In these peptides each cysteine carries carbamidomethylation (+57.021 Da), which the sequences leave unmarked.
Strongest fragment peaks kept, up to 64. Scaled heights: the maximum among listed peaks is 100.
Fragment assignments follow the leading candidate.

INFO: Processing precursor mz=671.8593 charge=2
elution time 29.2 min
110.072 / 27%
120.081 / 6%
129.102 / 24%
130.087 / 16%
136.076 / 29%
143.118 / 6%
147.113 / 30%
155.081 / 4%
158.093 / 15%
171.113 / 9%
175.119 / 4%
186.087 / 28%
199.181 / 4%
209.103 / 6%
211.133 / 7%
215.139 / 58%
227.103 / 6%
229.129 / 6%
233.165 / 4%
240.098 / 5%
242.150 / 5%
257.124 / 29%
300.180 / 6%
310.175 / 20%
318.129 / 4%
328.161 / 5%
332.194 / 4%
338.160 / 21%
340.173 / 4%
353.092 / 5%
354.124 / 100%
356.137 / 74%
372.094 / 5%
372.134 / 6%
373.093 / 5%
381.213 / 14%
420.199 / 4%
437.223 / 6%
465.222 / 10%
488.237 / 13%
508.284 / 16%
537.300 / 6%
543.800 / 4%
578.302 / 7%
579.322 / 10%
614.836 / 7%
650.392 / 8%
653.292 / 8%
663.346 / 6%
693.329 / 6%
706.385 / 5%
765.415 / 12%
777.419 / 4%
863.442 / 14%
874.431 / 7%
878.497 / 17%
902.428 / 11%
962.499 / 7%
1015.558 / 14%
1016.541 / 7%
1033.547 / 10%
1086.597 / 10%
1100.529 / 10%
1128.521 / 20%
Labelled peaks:
| m/z | ion |
|---|---|
| 147.113 | y1 +K |
| 310.175 | y2 +Y |
| 381.213 | y3 +A |
| 537.300 | y5 +GV |
| 650.392 | y6 +L |
| 765.415 | y7 +D |
| 878.497 | y8 +L |
| 1015.558 | y9 +H |
| 508.284 | y9++ |
| 1086.597 | y10 +A |
| 543.800 | y10++ |
| 579.322 | y11++ +A |
| 614.836 | y12++ +A |
| 186.087 | b2 +NA |
| 257.124 | b3 +A |
| 328.161 | b4 +A |
| 465.222 | b5 +H |
| 578.302 | b6 +L |
| 693.329 | b7 +D |
| 863.442 | b9 +LG |
| 962.499 | b10 +V |
| 1033.547 | b11 +A |
| 129.102 | y1-H2O |
| 130.087 | y1-NH3 |
| 240.098 | b3-NH3 |
| 338.160 | b7-H2O++ |
| 158.093 | a2 |
| 229.129 | a3 |
| 437.223 | a5 |
| 663.346 | p-NH3++ |
| 143.118 | int LG-CO |
| 171.113 | int LG |
| 209.103 | int AH |
| 110.072 | immonium H |
| 136.076 | immonium Y |
Top hit: NAAAHLDLGVAYK - confident, 99%
Elemental formula: C60H95N17O18 | Matched intensity: 53% | Bonds covered: 12 of 12 | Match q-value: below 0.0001 | Residues whose order the peaks leave open: none

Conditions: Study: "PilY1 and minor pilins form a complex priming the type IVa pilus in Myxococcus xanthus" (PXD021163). Derived from Myxococcus xanthus DK 1622. The sample: strain: DK1622 derivative. The digestion used trypsin. The measurements were made on Q Exactive.